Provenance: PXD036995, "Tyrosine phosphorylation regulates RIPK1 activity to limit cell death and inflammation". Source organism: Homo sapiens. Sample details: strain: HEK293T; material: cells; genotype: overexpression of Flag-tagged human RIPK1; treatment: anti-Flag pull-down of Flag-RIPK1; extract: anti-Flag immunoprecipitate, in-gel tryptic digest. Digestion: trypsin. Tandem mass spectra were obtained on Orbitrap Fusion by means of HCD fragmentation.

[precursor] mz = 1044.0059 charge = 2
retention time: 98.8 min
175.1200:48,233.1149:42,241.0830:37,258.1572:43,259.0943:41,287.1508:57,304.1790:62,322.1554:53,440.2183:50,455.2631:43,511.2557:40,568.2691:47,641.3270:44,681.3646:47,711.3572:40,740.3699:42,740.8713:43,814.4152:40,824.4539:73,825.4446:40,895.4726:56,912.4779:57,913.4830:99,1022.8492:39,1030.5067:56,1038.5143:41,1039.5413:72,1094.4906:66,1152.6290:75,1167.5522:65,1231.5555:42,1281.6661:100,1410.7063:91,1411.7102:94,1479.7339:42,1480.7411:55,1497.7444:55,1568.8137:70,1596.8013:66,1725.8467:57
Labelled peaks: y_2 at 233.1149, b_2 at 304.1790, b_5 at 711.3572, b_6 at 824.4539, b_8 at 1039.5413, b_9 at 1152.6290, b_10 at 1281.6661, b_10²⁺ at 641.3270, b_11 at 1410.7063, b_12 at 1497.7444, b_13 at 1596.8013, b_14 at 1725.8467, b_2-NH3 at 287.1508, b_12-H2O at 1479.7339, b_12-H2O²⁺ at 740.3699, b_12-NH3²⁺ at 740.8713, a_13 at 1568.8137, internal-EE-H2O at 241.0830, internal-EE at 259.0943, internal-FYLS at 511.2557, b_11 M+1 at 1411.7102, b_12-H2O M+1 at 1480.7411
Peptide candidates:
1. FRPFYLSQLEESVEEDV [99%]
PTMs: none; Elemental formula: C95H139N21O32; Theoretical neutral mass: 2085.9895 Da; Mass error: +3.7 ppm; Intensity explained: 58%; Protein's organism: Homo sapiens; Observed mass: 2085.997 Da; Peptide ends: one end was not made by the enzyme